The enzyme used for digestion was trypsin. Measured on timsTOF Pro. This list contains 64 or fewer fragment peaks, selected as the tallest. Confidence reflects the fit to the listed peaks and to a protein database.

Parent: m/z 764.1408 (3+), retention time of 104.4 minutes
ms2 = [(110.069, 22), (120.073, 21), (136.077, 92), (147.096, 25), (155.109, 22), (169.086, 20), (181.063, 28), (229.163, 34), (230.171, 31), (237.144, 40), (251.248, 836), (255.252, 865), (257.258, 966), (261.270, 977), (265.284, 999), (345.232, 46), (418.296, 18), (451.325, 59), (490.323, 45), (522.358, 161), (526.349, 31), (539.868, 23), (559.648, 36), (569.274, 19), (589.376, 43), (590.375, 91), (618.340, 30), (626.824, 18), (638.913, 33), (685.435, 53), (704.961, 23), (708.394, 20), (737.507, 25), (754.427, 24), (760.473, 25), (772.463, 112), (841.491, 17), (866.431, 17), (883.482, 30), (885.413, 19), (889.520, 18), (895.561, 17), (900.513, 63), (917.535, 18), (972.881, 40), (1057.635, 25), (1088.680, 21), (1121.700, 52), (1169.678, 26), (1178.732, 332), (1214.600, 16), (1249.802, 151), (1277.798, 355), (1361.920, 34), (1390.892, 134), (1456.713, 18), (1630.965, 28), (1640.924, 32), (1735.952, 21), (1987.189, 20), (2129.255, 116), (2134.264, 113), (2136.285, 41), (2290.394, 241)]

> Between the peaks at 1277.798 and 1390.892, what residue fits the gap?
A difference of 113.094 is observed; it matches leucine or isoleucine (L/I), residue mass 113.084.

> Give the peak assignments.
451.325: y1, 522.358: y2, 772.463: y4, 900.513: y5, 1169.678: y8, 737.507: b1, 490.323: b3^2+, 1121.700: b5, 1178.732: b6, 1277.798: b7, 1390.892: b8, 754.427: y4-18, 883.482: y5-17, 1249.802: a7, 2290.394: precursor, 136.077: immonium Y

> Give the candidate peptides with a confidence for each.
- (tmtpro)-K(tmtpro)IEAAGVIQSYAK(tmtpro) [near certain, 99%]